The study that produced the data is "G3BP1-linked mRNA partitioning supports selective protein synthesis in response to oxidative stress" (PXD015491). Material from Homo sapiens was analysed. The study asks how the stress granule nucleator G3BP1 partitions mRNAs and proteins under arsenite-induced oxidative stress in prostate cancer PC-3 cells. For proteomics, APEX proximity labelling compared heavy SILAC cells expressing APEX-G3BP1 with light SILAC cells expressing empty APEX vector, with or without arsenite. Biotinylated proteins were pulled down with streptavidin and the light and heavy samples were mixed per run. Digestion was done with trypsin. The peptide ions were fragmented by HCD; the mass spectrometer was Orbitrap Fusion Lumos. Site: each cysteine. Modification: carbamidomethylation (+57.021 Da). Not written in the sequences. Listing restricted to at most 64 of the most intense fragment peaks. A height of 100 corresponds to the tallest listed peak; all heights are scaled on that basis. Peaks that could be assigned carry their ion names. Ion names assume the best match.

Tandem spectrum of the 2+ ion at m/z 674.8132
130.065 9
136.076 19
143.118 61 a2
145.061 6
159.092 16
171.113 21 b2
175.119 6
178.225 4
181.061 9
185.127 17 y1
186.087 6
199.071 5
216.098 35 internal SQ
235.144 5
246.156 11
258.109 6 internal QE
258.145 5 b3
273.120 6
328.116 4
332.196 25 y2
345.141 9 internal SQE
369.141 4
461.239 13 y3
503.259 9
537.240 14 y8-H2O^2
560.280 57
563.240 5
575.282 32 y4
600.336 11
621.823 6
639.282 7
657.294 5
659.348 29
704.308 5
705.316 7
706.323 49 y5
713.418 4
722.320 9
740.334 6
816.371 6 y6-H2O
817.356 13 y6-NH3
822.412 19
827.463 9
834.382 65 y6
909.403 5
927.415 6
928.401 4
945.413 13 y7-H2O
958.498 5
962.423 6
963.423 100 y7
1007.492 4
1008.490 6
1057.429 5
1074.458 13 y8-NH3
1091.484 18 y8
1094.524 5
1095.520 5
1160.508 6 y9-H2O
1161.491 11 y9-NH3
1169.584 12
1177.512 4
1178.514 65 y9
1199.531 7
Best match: GISQEQMNEFR[+10.0083]
Confidence in the match: 99%
Mass error: +0.1 ppm; Intensity explained: 62%; Taxon: Homo sapiens; Stretches of unproven order: G1-I2